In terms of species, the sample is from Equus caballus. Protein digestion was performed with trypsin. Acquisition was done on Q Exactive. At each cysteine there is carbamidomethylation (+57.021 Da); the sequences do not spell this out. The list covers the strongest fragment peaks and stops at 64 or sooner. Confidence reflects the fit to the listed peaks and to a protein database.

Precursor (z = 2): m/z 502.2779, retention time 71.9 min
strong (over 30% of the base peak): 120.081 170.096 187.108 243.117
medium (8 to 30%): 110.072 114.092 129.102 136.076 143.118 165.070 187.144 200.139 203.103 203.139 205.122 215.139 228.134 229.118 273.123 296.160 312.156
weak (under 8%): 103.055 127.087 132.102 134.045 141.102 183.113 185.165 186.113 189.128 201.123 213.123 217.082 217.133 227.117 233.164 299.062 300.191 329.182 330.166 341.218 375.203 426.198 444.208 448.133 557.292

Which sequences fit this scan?
IDTINLFPA
Posterior probability: 95%
Next best: -

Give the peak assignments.
187.108: y2+
120.081: immonium F
229.118: b2+
312.156: b3-H2O+
329.182: internal TIN
557.292: b5+
201.123: a2+
330.166: b3+
375.203: internal NLF
341.218: internal INL
444.208: internal DTIN